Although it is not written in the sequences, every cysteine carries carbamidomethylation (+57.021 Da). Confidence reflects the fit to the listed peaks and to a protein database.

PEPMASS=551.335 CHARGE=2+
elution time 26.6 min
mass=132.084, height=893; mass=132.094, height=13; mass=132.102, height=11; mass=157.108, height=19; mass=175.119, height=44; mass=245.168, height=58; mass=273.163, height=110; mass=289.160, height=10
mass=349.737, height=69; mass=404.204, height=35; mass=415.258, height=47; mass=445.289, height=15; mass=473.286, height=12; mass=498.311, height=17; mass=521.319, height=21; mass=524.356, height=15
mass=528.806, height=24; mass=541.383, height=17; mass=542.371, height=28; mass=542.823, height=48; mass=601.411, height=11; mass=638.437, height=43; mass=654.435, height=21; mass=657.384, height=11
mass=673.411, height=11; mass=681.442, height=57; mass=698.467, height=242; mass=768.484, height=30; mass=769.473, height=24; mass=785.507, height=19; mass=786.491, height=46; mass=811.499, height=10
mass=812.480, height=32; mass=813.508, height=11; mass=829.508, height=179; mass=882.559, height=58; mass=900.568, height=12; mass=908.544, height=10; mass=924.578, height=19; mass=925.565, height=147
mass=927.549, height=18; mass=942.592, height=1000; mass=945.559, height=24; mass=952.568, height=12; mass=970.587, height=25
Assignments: 132.084 = a1, 157.108 = y1-H2O, 175.119 = y1, 245.168 = a2, 273.163 = b2, 289.160 = y2, 349.737 = y5(2+), 404.204 = b3, 415.258 = y6(2+), 445.289 = y3, 498.311 = int. LMPK[Dimethyl], 524.356 = int. PK[Dimethyl]K[Dimethyl]N, 542.823 = p-NH3(2+), 601.411 = y4, 657.384 = b5, 681.442 = y5-NH3, 698.467 = y5, 812.480 = y6-NH3, 813.508 = b6, 829.508 = y6, 925.565 = y7-NH3, 927.549 = b7, 942.592 = y7
Interpretation: [Dimethyl]-MLMPK[Dimethyl]K[Dimethyl]NR - 0.90
Modifications: dimethylation on the N-terminus, dimethylation on K5 and dimethylation on K6; Calculated monoisotopic mass: 1100.6562 Da; Matched intensity: 86%; Cleavages seen: 7 of 7; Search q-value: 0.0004; Measured neutral mass: 1100.655 Da

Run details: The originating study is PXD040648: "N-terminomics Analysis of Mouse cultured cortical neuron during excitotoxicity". organism=Mus musculus. The study asks which neuronal proteins are proteolytically processed during glutamate-induced excitotoxicity, using N-terminomics (TAILS) on cultured mouse cortical neurons. Untreated neurons and neurons treated with 100 µM glutamate, with or without 20 µM calpeptin, for 30 or 240 min were differentially dimethyl-labelled and combined 1:1, in three biological replicates. These runs appear to be fractions of a calpeptin plus glutamate, 240 min, replicate 3 mix. The protease used was trypsin. Spectra were acquired by HCD fragmentation; the instrument was LTQ Orbitrap.